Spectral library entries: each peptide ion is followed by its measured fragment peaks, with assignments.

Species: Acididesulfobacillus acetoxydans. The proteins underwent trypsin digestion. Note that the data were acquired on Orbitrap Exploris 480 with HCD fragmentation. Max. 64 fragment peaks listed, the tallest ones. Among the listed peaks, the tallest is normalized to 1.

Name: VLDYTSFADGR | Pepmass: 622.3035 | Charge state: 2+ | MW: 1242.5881
1144.5302	0.15 y10
1031.4449	1.00 y9
1030.5562	0.22
1013.4597	0.07
934.4670	0.06
929.4980	0.51
928.4910	0.14
916.4215	0.42 y8
902.4860	0.13
901.4864	0.10
832.4465	0.15
831.4423	0.08
824.4318	0.06
789.4031	0.10
788.4116	0.07
787.4020	0.07
784.9033	0.28
776.3746	0.13
775.9038	0.08
775.4227	0.06
766.3701	0.06
753.3567	0.51 y7
743.4056	0.05
736.3715	0.07
719.3633	0.09
718.3641	0.06
670.3062	0.07
669.2991	0.05
652.3071	0.39 y6
613.3400	0.06
612.8461	0.07
576.3267	0.05
565.2767	0.14 y5
563.3090	0.05
516.2746	0.17
515.7753	0.16
506.7748	0.06
465.2523	0.50
464.7493	0.17
463.2606	0.05
418.2083	0.09 y4
328.1883	0.27 b3
314.2086	0.05
284.2003	0.05
260.1981	0.05
251.1052	0.09
232.1416	0.24 y2
229.1206	0.07 internal LD
215.1415	0.08
213.1608	0.64 b2
201.1249	0.05 internal LD-CO
186.1241	0.10
185.1657	0.97 a2
185.1331	0.11
175.1203	0.10 y1
171.1138	0.06
157.1344	0.12
147.1137	0.12
143.1191	0.07
136.0770	0.17 imm(Y)
129.1030	0.30
120.0815	0.09 imm(F)
110.0721	0.09
102.0560	0.05
Reliability: high, 99%

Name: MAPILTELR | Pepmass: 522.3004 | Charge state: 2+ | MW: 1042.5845
983.5573	0.05
935.0110	0.03
912.5580	0.08 y8
896.5303	0.02
880.4803	0.08
841.5194	0.47 y7
838.4235	0.02
829.9584	0.13
816.4520	0.06
815.4586	0.02
786.4420	0.05
783.4381	0.07
744.4657	0.36 y6
729.8960	0.14
719.3935	0.02
684.3737	0.06
656.3643	0.11
631.3804	1.00 y5
620.6792	0.03
620.3438	0.05
614.3530	0.03 y5-NH3
613.3705	0.02 y5-H2O
606.3126	0.05
605.3120	0.04
592.3159	0.17
587.9906	0.05
587.6560	0.11
587.3232	0.14
554.3130	0.04
553.9731	0.05
553.6376	0.07
524.9639	0.02
524.6293	0.03
518.2954	0.29 y4
470.2386	0.04
466.2578	0.03
421.2627	0.50 y7²⁺
417.2485	0.04 y3
412.2572	0.04 y7-H2O²⁺
408.7292	0.05
324.2307	0.05 internal PIL
300.1411	0.03 b3
288.2042	0.11 y2
228.1354	0.03
227.1765	0.05
211.1452	0.30 internal PI
203.0859	0.12 b2
201.1242	0.04
200.1401	0.23
199.1815	0.15
185.1651	0.02
183.1500	0.58 internal PI-CO
183.1145	0.06
175.1194	0.08 y1
175.0909	0.22 a2
173.1290	0.05
155.1188	0.06
141.1031	0.04
136.0767	0.03
130.0691	0.09
129.1028	0.05
120.0814	0.05
110.0720	0.03
104.0533	0.12 imm(M)
Reliability: high, 99%

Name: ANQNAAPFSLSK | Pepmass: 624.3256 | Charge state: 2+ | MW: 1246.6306
1187.5704	0.07
1170.5483	0.04
1063.5441	0.03
1062.5588	0.07 y10
1045.5387	0.10 y10-NH3
975.5190	0.04
934.5038	0.33 y9
917.4860	0.04 y9-NH3
864.4141	0.07
863.4160	0.05
862.4312	0.04
820.4606	0.32 y8
749.4232	0.45 y7
733.3865	0.03
731.4206	0.03
678.3851	1.00 y6
660.3756	0.04 y6-H2O
615.8101	0.03 precursor-NH3²⁺
581.3347	0.05 y5
571.2842	0.03
553.2394	0.04 b6-NH3
536.2089	0.04
532.2800	0.05 internal PFSLS
522.7800	0.20 y10-H2O²⁺
519.1847	0.03
514.2656	0.05
508.2167	0.03
499.2260	0.07 b5
491.1908	0.05
482.2005	0.10 b5-NH3
465.1729	0.06
454.2066	0.03
448.1497	0.05
445.2485	0.03 internal PFSL
437.1801	0.04
434.2625	0.15 y4
428.1886	0.04 b4
427.2368	0.05
420.1524	0.04
411.1647	0.10 b4-NH3
394.1377	0.07
385.1859	0.03 internal QNAA
368.1632	0.05
366.1422	0.04
347.2308	0.07 y3
339.6965	0.05 y6²⁺
332.1617	0.05 internal PFS
314.1481	0.15 b3
297.1204	0.15 b3-NH3
296.1385	0.03 b3-H2O
243.1100	0.12 internal NQ
234.1460	0.12 y2
226.0834	0.06
203.1149	0.04
186.0882	0.17 b2
173.0929	0.03
171.1129	0.03
169.0614	0.08 b2-NH3
158.0932	0.04 a2
147.1135	0.05 y1
141.0663	0.07
132.0773	0.03
129.1030	0.05 y1-H2O
101.0714	0.19 imm(Q)
Reliability: high, 99%